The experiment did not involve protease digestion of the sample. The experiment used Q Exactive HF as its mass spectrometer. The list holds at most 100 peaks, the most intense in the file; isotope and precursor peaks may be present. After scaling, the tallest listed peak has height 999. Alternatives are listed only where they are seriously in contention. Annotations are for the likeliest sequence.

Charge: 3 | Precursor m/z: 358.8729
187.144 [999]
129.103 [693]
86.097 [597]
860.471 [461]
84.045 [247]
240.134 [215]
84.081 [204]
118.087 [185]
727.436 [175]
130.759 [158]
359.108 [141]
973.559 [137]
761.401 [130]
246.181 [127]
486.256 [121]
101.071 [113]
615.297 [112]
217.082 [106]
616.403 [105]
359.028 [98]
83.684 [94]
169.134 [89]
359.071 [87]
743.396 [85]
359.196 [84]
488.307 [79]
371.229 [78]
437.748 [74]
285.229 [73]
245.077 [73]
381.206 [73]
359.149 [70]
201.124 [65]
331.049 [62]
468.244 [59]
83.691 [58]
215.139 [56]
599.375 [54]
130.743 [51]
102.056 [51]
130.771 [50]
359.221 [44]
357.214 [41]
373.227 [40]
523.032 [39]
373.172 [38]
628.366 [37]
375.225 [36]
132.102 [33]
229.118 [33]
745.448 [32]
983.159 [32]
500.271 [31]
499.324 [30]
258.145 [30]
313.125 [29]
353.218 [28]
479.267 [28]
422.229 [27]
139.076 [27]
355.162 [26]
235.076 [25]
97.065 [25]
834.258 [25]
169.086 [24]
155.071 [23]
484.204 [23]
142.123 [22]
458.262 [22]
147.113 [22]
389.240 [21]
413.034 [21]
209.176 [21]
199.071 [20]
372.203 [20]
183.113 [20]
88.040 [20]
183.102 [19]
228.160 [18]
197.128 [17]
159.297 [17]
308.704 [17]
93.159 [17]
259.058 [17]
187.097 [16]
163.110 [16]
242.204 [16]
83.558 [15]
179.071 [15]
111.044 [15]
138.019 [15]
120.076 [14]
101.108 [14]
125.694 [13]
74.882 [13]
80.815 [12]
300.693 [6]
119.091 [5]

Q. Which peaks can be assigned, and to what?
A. y1 +V (118.087), y2 +K (246.181), y3 +E (375.225), y4 +I (488.307), y5 +K (616.403), y5^2 (308.704), y6 +E (745.448), y6^2 (373.227), y7 +D (860.471), y8 +L (973.559), b2 +TL (215.139), b8^2 (479.267), y3-H2O (357.214), y5-NH3 (599.375), y6-H2O (727.436), y7-NH3^2 (422.229), b2-H2O (197.128), a2 (187.144), int(LD-CO) (201.124), int(DE-CO) (217.082), int(LD) (229.118), int(EK-H2O) (240.134), int(DE) (245.077), int(EK) (258.145), int(EKI-H2O) (353.218), int(DEK-H2O) (355.162), int(EKI) (371.229), int(DEK) (373.172), int(LDEK) (486.256), int(KIEK) (499.324), int(EKIE) (500.271), imm(E-H2O) (84.045), imm(K-NH3) (84.081), imm(L/I) (86.097), imm(D) (88.040), imm(K) (101.108), imm(E) (102.056), y1 M+1 (119.091)

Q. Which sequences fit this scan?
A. TLDEKIEKV (99%)

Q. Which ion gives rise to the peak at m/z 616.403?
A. m/z 616.403: y5, the last 5 residues (KIEKV), charge 1+.

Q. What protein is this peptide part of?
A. Probable ATP-dependent RNA helicase DDX27 (DDX27, Q96GQ7), residues 85 to 93.

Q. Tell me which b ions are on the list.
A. b2 and b8.